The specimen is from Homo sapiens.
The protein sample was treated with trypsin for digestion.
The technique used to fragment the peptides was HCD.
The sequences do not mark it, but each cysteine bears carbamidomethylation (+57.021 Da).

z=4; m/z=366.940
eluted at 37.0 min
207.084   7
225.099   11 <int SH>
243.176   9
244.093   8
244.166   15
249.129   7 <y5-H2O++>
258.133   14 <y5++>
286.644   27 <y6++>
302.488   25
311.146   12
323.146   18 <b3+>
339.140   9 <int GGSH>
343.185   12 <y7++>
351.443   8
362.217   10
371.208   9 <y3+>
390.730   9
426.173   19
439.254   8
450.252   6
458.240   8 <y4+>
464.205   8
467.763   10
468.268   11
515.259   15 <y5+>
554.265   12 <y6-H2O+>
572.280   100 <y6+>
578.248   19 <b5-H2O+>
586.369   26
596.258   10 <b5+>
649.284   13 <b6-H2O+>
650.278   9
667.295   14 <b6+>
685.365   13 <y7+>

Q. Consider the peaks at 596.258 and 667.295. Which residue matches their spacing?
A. A difference of 71.037 is observed; it matches alanine (A), residue mass 71.037.

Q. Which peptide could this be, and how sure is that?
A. ANHWSAIIGGSHSK (confidence 99%)

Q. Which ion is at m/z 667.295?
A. At m/z 667.295 the ion is b6+, which denotes the first 6 residues (ANHWSA), charge 1+.

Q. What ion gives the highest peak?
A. The ion at m/z 572.280 is y6+, corresponding to the last 6 residues (GGSHSK), charge 1+.

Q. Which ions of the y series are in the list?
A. y3, y4, y5, y6 and y7.